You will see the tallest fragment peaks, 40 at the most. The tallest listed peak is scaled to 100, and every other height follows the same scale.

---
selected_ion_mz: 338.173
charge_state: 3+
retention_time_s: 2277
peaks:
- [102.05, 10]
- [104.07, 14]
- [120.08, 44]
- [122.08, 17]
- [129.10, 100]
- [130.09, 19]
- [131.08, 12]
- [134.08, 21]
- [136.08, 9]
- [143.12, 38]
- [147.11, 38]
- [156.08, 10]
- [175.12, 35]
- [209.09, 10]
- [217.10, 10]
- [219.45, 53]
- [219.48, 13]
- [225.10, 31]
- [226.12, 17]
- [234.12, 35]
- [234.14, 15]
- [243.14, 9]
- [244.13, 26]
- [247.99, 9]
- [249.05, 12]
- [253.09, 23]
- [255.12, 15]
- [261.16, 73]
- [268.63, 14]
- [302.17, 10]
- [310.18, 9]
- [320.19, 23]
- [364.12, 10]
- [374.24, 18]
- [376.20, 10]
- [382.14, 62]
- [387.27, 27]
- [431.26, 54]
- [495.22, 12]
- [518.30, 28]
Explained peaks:
- y1 +K, 147.11
- y2 +N, 261.16
- y2^2, 131.08
- y3 +L, 374.24
- y4 +G, 431.26
- y5 +S, 518.30
- b2 +N(+0.98)H, 253.09
- b3 +E, 382.14
- b4 +L, 495.22
- y1-H2O, 129.10
- y1-NH3, 130.09
- y2-H2O, 243.14
- y2-NH3, 244.13
- b3-H2O, 364.12
- a2, 225.10
- immonium E, 102.05
Possible identities: {"N(+0.98)HELSGLNK": "98%"}
Explained intensity: 53%
Bonds covered: 7 of 8
Protein: Zinc finger CCCH-type antiviral protein 1 (ZC3HAV1, Q7Z2W4)
Location: 123-131
Species: Homo sapiens
Measured neutral mass: 1011.497 Da

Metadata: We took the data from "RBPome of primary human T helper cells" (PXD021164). This sample is of Homo sapiens origin. The digest was prepared with trypsin. These are HCD spectra acquired on Q Exactive HF.